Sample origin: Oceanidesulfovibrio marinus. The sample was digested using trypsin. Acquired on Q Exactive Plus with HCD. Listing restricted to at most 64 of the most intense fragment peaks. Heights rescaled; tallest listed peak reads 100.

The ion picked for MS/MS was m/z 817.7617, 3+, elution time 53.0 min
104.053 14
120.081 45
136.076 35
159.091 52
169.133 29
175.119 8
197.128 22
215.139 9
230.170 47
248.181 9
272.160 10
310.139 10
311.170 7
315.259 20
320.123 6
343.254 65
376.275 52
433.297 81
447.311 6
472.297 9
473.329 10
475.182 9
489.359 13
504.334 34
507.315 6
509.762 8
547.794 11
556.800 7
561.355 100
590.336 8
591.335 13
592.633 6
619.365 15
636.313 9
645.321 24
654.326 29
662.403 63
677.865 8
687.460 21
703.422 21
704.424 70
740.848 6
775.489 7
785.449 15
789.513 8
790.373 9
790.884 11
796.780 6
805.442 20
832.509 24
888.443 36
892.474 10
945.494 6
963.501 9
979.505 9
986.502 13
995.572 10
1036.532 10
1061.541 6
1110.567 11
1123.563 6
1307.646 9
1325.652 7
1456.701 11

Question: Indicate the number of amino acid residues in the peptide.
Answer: Residues: 19.

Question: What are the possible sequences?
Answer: (+229.16)-LEFWSSGSTTMYGLTGAGK(+229.16), 99%

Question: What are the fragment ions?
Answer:
| m/z | ion |
|---|---|
| 376.275 | y1 +K(+229.16) |
| 433.297 | y2 +G |
| 504.334 | y3 +A |
| 561.355 | y4 +G |
| 662.403 | y5 +T |
| 775.489 | y6 +L |
| 832.509 | y7 +G |
| 995.572 | y8 +Y |
| 343.254 | b1 +(+229.16)-L |
| 472.297 | b2 +E |
| 619.365 | b3 +F |
| 805.442 | b4 +W |
| 892.474 | b5 +S |
| 979.505 | b6 +S |
| 1036.532 | b7 +G |
| 1123.563 | b8 +S |
| 1325.652 | b10 +TT |
| 1456.701 | b11 +M |
| 1307.646 | b10-H2O |
| 315.259 | a1 |
| 197.128 | LT-H2O internal |
| 215.139 | LT internal |
| 272.160 | GLT internal |
| 104.053 | immonium M |
| 120.081 | immonium F |
| 136.076 | immonium Y |
| 159.091 | immonium W |
| 230.170 | intact tag |

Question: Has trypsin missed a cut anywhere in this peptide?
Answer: No.

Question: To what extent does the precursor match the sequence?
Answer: Calculated m/z: 817.7592; error: +3.1 ppm.